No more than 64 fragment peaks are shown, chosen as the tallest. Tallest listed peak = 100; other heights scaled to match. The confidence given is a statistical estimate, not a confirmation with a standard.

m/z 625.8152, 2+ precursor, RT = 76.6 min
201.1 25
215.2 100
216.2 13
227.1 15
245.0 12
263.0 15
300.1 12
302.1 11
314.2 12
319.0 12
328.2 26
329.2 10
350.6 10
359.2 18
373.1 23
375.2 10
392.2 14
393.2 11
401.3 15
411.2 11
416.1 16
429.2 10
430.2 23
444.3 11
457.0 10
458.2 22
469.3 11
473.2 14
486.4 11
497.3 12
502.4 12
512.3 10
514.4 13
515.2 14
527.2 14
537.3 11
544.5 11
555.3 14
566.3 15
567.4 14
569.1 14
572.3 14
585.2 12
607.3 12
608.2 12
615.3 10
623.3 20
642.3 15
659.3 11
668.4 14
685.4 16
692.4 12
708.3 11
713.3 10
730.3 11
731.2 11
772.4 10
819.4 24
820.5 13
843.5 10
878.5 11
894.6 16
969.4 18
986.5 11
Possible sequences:
1) TIIWNGPM[Oxidation]GVF, 0.99
Error: -0.5 ppm; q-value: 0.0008; Specificity: one end was not made by the enzyme
Fragment annotation: b2 (215.2) | b3 (328.2) | y4 (469.3) | a4 (486.4) | b4 (514.4) | y5 (566.3) | y6 (623.3) | b6-NH3 (668.4) | b6 (685.4) | b9-NH3 (969.4) | b9 (986.5)

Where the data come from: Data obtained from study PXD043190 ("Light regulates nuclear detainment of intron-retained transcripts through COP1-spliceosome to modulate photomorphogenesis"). Sample organism: Arabidopsis thaliana. Experimental condition: genotype: DCS5 overexpression (YFP tag); treatment: immunoprecipitation bait DCS5 (YFP tag). Enzymatic digestion was performed using trypsin. MS2 spectra: HCD, acquired on Orbitrap Fusion. Expect fragment mass errors of up to 0.5 m/z.